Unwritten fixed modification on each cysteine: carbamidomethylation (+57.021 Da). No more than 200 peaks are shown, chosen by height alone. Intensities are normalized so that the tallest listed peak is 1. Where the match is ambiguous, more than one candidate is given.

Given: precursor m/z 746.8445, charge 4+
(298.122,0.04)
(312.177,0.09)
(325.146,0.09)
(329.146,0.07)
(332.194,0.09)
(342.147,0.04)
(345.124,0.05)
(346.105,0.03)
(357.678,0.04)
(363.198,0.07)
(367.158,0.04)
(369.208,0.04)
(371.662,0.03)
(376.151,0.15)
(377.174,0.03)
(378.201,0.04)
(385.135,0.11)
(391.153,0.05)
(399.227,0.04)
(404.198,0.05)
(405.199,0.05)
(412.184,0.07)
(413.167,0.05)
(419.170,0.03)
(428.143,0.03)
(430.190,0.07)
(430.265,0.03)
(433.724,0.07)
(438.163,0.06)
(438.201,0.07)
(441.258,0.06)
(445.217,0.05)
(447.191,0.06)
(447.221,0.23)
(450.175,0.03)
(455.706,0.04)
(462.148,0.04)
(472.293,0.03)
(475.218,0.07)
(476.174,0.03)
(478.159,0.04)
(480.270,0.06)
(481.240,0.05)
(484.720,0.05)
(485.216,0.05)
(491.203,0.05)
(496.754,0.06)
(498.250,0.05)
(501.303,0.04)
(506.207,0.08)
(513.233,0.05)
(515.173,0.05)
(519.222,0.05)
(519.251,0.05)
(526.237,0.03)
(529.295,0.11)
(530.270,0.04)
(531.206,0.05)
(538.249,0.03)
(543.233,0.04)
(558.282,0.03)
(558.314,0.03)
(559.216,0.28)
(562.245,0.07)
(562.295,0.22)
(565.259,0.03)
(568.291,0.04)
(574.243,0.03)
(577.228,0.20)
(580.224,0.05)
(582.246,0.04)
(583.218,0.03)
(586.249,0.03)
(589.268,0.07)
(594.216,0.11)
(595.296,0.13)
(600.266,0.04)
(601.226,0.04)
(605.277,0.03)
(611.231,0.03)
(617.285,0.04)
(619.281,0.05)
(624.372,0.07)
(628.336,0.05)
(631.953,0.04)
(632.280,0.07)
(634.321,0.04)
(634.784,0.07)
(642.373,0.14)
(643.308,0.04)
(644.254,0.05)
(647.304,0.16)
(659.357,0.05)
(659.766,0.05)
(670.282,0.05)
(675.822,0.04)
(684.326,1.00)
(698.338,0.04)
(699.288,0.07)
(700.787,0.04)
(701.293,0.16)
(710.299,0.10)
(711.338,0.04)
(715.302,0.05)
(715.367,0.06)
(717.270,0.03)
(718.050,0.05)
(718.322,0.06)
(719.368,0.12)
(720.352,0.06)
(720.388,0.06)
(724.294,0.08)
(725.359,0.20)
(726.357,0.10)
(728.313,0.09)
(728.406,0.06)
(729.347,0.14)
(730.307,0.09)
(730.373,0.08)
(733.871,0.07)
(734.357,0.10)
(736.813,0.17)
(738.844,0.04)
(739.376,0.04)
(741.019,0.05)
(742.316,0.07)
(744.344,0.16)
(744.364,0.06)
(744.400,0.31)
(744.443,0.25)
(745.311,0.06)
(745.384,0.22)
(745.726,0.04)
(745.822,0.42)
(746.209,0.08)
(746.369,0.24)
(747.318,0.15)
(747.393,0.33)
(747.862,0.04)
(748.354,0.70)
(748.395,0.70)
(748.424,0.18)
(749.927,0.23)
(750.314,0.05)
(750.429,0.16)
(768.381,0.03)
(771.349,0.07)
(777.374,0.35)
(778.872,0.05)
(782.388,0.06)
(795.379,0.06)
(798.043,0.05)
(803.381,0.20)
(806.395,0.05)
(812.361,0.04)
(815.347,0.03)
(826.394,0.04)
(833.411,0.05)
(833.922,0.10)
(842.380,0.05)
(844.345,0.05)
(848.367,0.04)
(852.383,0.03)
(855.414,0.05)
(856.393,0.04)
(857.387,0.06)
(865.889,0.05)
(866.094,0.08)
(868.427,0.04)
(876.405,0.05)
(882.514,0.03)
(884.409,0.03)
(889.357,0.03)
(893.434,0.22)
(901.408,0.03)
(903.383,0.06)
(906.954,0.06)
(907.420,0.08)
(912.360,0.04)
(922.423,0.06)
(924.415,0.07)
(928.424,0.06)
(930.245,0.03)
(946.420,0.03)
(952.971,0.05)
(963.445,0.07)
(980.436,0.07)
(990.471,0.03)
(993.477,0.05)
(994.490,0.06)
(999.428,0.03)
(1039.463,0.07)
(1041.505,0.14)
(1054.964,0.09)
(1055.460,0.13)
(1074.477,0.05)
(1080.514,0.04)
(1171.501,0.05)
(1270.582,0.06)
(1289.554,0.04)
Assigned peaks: y2 at 312.177, y7 at 719.368, y8 at 806.395, y9 at 893.434, y9++ at 447.221, y10++ at 496.754, y12 at 1270.582, y13++ at 684.326, y15++ at 777.374, y16++ at 833.922, y17++ at 907.420, y18+++ at 643.308, y23+++ at 803.381, y24+++ at 852.383, b3 at 329.146, b4 at 430.190, b5 at 577.228, b11 at 1171.501, y9-NH3 at 876.405, y13-NH3++ at 675.822, y15-H2O++ at 768.381, b4-H2O at 412.184, b4-NH3 at 413.167, b5-CH4SO at 513.233, b5-H2O at 559.216, b10-H2O at 1039.463, PYD internal at 376.151, VPYD internal at 475.218, PGPTQ internal at 481.240, PYDVS internal at 562.245
Sequence: DVNTM(ox)PGPTQNM(ox)LSVPYDVSSGGGVHHR
Certainty: fairly confident, 90%
Competing matches: none
Mods: oxidation on M5 and oxidation on M12
Formula: C124H194N38O44S2
Calculated mass: 2983.3553 Da
Precursor error: -2.1 ppm
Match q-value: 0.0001
Observed mass: 2983.349 Da

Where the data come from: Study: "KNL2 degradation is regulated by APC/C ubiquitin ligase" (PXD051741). Sample species: Arabidopsis thaliana. Protease: trypsin. What were the spectra measured on? maXis.